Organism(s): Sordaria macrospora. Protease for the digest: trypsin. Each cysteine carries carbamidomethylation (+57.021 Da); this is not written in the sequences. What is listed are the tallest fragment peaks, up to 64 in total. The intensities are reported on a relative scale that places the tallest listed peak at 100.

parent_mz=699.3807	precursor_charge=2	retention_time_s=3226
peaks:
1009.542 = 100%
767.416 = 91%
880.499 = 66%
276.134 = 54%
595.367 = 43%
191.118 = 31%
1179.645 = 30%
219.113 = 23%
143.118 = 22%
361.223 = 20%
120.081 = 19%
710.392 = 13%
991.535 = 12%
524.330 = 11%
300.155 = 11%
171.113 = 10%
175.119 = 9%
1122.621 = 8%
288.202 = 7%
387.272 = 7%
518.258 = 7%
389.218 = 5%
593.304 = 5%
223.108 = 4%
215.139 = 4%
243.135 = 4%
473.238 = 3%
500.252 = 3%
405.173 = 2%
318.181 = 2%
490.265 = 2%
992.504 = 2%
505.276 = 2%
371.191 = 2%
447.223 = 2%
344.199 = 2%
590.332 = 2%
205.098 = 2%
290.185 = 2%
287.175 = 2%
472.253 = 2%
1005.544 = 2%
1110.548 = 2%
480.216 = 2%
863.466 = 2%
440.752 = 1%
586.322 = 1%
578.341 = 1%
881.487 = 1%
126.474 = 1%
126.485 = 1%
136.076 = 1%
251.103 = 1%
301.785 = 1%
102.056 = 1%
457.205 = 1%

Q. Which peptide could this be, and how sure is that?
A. AFGIELGDAHVIR
Match confidence: confident

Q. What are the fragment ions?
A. immonium E 102.056, immonium F 120.081, internal-GI-CO 143.118, internal-GI 171.113, y1 175.119, a2 191.118, internal-FG 205.098, internal-IE-CO 215.139, b2 219.113, internal-IE 243.135, b3 276.134, y2 288.202, internal-GIE 300.155, internal-FGI 318.181, a4 361.223, y3 387.272, b4 389.218, y8²⁺ 440.752, internal-FGIE 447.223, a5 490.265, b5-H2O 500.252, y9²⁺ 505.276, b5 518.258, y4 524.330, y5-NH3 578.341, y11²⁺ 590.332, y5 595.367, y6 710.392, y7 767.416, y8-NH3 863.466, y8 880.499, y9-H2O 991.535, y9-NH3 992.504, y9 1009.542, b11 1110.548, y10 1122.621, y11 1179.645

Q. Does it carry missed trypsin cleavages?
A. None were missed.

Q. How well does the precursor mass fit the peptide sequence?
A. A theoretical m/z of 699.3804 puts the error at +0.4 ppm.

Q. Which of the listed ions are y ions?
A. y1, y2, y3, y4, y5, y6, y7, y8, y9, y10 and y11.